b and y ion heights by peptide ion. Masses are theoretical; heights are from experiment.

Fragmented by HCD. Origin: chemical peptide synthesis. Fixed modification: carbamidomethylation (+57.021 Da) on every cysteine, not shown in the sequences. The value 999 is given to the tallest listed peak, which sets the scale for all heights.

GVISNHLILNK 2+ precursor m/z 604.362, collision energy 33
	147.113 / 815 "y1"
	157.097 / 380 "b2"
	261.156 / 999 "y2"
	270.181 / 186 "b3"
	357.213 / 167 "b4"
	369.237 / 145 "y6 2+"
	374.240 / 664 "y3"
	426.259 / 179 "y7 2+"
	469.775 / 398 "y8 2+"
	487.324 / 490 "y4"
	526.317 / 613 "y9 2+"
	600.408 / 348 "y5"
	608.315 / 424 "b6"
	721.399 / 880 "b7"
	737.467 / 390 "y6"
	834.483 / 759 "b8"
	851.510 / 320 "y7"
	938.542 / 921 "y8"
	947.567 / 295 "b9"
	1051.626 / 619 "y9"

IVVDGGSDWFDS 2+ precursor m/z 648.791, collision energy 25
	106.050 / 373 "y1"
	213.160 / 757 "b2"
	221.077 / 999 "y2"
	312.228 / 203 "b3"
	368.145 / 251 "y3"
	743.357 / 558 "b8"
	929.436 / 817 "b9"
	1076.505 / 538 "b10"

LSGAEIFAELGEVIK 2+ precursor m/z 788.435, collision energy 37
	147.113 / 506 "y1"
	201.123 / 811 "b2"
	258.145 / 359 "b3"
	260.197 / 562 "y2"
	359.265 / 344 "y3"
	458.225 / 348 "b5"
	545.329 / 694 "y5"
	658.413 / 669 "y6"
	787.456 / 480 "y7"
	858.493 / 769 "y8"
	1005.562 / 999 "y9"
	1118.646 / 320 "y10"
	1247.688 / 399 "y11"

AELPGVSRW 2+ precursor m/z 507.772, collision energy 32
	201.087 / 470 "b2"
	205.097 / 15 "y1"
	314.171 / 40 "b3"
	351.190 / 614 "y6 2+"
	361.198 / 37 "y2"
	407.732 / 46 "y7 2+"
	448.230 / 60 "y3"
	547.299 / 51 "y4"
	604.320 / 279 "y5"
	701.373 / 999 "y6"
	814.457 / 84 "y7"

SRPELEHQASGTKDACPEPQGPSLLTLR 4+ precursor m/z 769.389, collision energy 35
	175.119 / 616 "y1"
	244.140 / 147 "b2"
	389.251 / 69 "y3"
	425.214 / 281 "b7 2+"
	470.236 / 187 "b4"
	489.244 / 455 "b8 2+"
	502.335 / 189 "y4"
	524.762 / 152 "b9 2+"
	541.322 / 208 "y10 2+"
	568.278 / 94 "b10 2+"
	583.320 / 115 "b5"
	647.313 / 74 "b12 2+"
	647.335 / 74 "y18 3+"
	702.451 / 91 "y6"
	711.360 / 96 "b13 2+"
	712.362 / 643 "b6"
	768.874 / 162 "b14 2+"
	788.397 / 76 "y22 3+"
	799.504 / 337 "y7"
	849.421 / 474 "b7"
	856.525 / 899 "y8"
	884.408 / 148 "b16 2+"
	944.471 / 133 "y26 3+"
	977.480 / 170 "b8"
	984.584 / 209 "y9"
	1049.533 / 66 "y20 2+"
	1081.636 / 999 "y10"
	1135.549 / 70 "b10"
	1210.679 / 70 "y11"
	1293.618 / 113 "b12"
	1307.732 / 156 "y12"

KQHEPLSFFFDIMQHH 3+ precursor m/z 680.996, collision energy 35
	156.077 / 999 "y1"
	257.161 / 60 "b2"
	276.621 / 18 "y4 2+"
	293.136 / 444 "y2"
	310.661 / 106 "b5 2+"
	333.163 / 56 "y5 2+"
	367.203 / 127 "b6 2+"
	394.220 / 71 "b3"
	410.719 / 261 "b7 2+"
	421.194 / 157 "y3"
	464.211 / 96 "y7 2+"
	484.253 / 383 "b8 2+"
	523.262 / 326 "b4"
	537.745 / 46 "y8 2+"
	552.235 / 436 "y4"
	557.788 / 207 "b9 2+"
	620.315 / 30 "b5"
	631.322 / 26 "b10 2+"
	665.319 / 349 "y5"
	688.835 / 151 "b11 2+"
	733.399 / 98 "b6"
	745.377 / 38 "b12 2+"
	780.346 / 550 "y6"
	820.431 / 198 "b7"
	927.414 / 416 "y7"
	967.500 / 288 "b8"
	1074.483 / 159 "y8"
	1114.568 / 127 "b9"
	1221.551 / 23 "y9"
	1308.583 / 33 "y10"

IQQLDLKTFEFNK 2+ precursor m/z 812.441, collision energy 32
	147.113 / 233 "y1"
	242.150 / 999 "b2"
	261.156 / 411 "y2"
	370.208 / 583 "b3"
	408.224 / 296 "y3"
	483.293 / 70 "b4"
	513.785 / 63 "y8 2+"
	537.267 / 179 "y4"
	598.320 / 150 "b5"
	608.832 / 33 "b10 2+"
	627.840 / 45 "y10 2+"
	682.366 / 51 "b11 2+"
	684.335 / 194 "y5"
	691.869 / 251 "y11 2+"
	711.404 / 76 "b6"
	739.388 / 57 "b12 2+"
	755.899 / 143 "y12 2+"
	785.383 / 514 "y6"
	913.478 / 335 "y7"
	940.546 / 60 "b8"
	1026.562 / 350 "y8"
	1087.615 / 42 "b9"
	1141.589 / 546 "y9"
	1216.657 / 83 "b10"
	1254.673 / 383 "y10"
	1382.731 / 422 "y11"
	1477.769 / 49 "b12"